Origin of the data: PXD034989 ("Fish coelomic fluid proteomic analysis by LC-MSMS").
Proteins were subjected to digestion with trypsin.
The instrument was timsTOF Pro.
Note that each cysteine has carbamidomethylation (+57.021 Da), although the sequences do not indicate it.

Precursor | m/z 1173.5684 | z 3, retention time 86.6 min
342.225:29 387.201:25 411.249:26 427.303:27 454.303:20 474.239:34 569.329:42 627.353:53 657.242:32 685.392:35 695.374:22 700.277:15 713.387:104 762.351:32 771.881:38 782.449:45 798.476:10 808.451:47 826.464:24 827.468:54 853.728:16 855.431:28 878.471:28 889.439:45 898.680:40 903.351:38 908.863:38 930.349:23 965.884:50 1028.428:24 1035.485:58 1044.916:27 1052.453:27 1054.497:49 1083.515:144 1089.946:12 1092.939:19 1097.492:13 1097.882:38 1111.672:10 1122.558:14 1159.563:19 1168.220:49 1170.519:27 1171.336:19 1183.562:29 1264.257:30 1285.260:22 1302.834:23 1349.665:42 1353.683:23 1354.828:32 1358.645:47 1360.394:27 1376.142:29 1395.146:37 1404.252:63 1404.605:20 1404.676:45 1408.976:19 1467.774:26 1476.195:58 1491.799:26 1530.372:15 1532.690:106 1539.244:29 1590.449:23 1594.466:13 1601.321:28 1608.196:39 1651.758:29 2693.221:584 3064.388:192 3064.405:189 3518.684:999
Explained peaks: 762.351 (y(15)^2+), 1083.515 (y(22)^2+), 1183.562 (y(24)^2+), 2693.221 (y(27)), 454.303 (b(4)), 569.329 (b(5)), 713.387 (b(7)), 826.464 (b(8)), 1353.683 (b(13)), 1358.645 (y(14)-H2O), 1395.146 (y(28)-NH3^2+), 695.374 (b(7)-H2O), 808.451 (b(8)-H2O), 3518.684 (p)
Top candidate: NIIIDGSLPDDTVPGSSSNIFVSVEGDGFGSSHAK [low, 60%]; alternatively other [low, 40%]
Neutral mass: 3517.683 Da